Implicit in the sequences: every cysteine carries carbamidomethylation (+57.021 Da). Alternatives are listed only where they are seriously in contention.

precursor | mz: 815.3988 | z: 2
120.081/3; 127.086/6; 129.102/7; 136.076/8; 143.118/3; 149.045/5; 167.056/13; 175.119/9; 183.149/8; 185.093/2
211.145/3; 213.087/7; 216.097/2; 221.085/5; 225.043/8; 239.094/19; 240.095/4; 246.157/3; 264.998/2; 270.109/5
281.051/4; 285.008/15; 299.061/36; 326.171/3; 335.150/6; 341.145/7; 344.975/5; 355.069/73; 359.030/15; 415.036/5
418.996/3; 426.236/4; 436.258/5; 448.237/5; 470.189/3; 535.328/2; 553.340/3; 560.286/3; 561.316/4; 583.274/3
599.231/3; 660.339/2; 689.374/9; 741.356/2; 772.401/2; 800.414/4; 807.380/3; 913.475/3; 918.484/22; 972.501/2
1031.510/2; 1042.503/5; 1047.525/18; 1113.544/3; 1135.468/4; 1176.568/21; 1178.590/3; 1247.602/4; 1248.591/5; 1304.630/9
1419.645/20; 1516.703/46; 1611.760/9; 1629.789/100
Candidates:
1) LPDGAEETQGALLCR (0.99)
Mods: only the fixed ones
Elemental formula: C67H112N20O25S
Calculated monoisotopic mass: 1628.7828 Da
Precursor error: +0.1 ppm
Intensity explained: 50%
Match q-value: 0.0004
Measured neutral mass: 1628.783 Da
Interpreted peaks: {"y1+": 175.119, "y2+": 335.150, "y3+": 448.237, "y4+": 561.316, "y6+": 689.374, "y8+": 918.484, "y9+": 1047.525, "y10+": 1176.568, "y11+": 1247.602, "y12+": 1304.630, "y13+": 1419.645, "y14+": 1516.703, "b2+": 211.145, "b3+": 326.171, "b6+": 583.274, "y7-NH3+": 800.414, "a2+": 183.149, "prec+": 1629.789, "int. PDG": 270.109, "int. PDGA": 341.145, "int. PDGAE": 470.189, "int. PDGAEE": 599.231}

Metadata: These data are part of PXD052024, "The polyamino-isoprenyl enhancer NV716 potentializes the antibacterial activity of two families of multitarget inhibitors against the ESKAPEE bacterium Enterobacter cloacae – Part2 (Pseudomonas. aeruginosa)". Organism of origin: Pseudomonas aeruginosa BWHPSA046. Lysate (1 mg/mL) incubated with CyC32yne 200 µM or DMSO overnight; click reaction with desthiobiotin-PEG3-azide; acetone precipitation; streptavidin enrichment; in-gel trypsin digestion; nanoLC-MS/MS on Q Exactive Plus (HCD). Experimental condition: strain: PAO1; material: total cell lysate; extract: streptavidin enrichment of desthiobiotin-clicked proteins. The protein sample was treated with trypsin for digestion. Instrument: Q Exactive Plus. The peak lists were processed by MaxQuant, which moves fragments of known charge to their 1+ m/z.